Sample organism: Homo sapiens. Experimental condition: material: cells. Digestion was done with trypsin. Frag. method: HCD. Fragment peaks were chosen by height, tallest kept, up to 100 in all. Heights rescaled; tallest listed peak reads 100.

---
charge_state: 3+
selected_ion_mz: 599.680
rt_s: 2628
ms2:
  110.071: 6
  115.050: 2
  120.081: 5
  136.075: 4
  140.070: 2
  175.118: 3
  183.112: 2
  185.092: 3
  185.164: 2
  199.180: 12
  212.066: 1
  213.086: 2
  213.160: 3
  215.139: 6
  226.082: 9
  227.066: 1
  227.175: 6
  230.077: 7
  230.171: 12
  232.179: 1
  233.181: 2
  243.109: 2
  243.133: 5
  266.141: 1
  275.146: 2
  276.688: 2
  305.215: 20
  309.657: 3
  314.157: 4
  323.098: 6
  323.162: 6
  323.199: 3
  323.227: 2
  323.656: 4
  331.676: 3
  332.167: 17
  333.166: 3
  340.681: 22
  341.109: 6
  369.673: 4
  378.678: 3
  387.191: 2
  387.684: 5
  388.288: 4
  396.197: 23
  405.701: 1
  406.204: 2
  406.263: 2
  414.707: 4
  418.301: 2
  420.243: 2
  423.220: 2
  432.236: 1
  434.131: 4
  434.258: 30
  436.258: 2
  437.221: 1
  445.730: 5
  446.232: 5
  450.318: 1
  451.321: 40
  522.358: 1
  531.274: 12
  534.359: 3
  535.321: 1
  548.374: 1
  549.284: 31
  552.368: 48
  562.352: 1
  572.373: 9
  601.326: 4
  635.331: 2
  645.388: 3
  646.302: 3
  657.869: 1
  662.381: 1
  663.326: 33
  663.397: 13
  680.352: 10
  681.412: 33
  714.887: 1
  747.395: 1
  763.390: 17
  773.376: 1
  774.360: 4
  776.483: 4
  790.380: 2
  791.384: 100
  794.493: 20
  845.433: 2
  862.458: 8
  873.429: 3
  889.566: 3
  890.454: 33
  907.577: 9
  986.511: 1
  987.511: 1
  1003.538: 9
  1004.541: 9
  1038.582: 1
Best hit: (+304.21)-EDNQVLLETK(+304.21)
Match confidence: high, 99%
Also possible: -
Elemental formula: C66[13C]14H135N15[15N]4O26
Calculated mass: 1796.0177 Da
Matched intensity: 68%
Bond coverage: 9 of 9
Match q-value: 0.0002
Source protein: Girdin (CCDC88A, Q3V6T2)
Protein positions: 351-360
Organism: Homo sapiens
Residues the ladder does not order: none
Matched peaks: VL-CO internal at 185.164, LL-CO internal at 199.180, VL internal at 213.160, LE-CO internal at 215.139, LL internal at 227.175, DN internal at 230.077, NQ internal at 243.109, LE internal at 243.133, y2 2+ at 276.688, tag ion at 305.215, a1 at 406.263, b1 at 434.258, y1 at 451.321, b2-H2O at 531.274, y2-H2O at 534.359, b2 at 549.284, y2 at 552.368, a3 at 635.331, b3-NH3 at 646.302, b3 at 663.326, y3-H2O at 663.397, y3 at 681.412, a4 at 763.390, b4-H2O at 773.376, b4-NH3 at 774.360, y4-H2O at 776.483, b4 at 791.384, y4 at 794.493, a5 at 862.458, b5-NH3 at 873.429, y5-H2O at 889.566, b5 at 890.454, y5 at 907.577, b6-NH3 at 986.511, b6 at 1003.538, b6 13C at 1004.541